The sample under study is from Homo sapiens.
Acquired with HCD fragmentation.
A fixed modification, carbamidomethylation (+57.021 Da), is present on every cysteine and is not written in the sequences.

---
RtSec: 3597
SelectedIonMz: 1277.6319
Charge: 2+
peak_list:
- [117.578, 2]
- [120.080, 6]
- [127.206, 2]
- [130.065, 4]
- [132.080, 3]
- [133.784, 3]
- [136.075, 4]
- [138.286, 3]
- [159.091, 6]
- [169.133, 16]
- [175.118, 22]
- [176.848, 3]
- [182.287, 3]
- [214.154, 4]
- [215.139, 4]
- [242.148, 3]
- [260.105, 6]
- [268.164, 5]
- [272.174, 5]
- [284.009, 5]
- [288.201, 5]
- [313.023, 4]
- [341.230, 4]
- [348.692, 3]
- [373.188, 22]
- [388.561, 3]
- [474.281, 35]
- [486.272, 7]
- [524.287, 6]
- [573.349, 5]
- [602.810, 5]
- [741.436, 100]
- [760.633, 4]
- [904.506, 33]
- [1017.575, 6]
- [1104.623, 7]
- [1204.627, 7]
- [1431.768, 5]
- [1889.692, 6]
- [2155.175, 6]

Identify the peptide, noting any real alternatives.
LMQILWYDEEESLYPAVWLR
Estimated confidence: 0.99
Other possibilities: none

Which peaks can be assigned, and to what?
136.075 is Imm-Y, 159.091 is Imm-W, 175.118 is y1, 214.154 is int. QI-CO, 242.148 is int. QI, 260.105 is int. MQ, 268.164 is int. PAV, 288.201 is y2, 373.188 is b3, 474.281 is y3, 486.272 is b4, 573.349 is y4, 741.436 is y6, 904.506 is y7, 1017.575 is y8, 1104.623 is y9

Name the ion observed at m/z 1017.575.
m/z 1017.575 is assigned as y8, that is, the last 8 residues (LYPAVWLR), charge 1+.

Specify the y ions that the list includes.
y1, y2, y3, y4, y6, y7, y8 and y9.

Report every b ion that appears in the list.
b3 and b4.

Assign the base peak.
The signal at m/z 741.436 corresponds to y6, namely the last 6 residues (PAVWLR), charge 1+.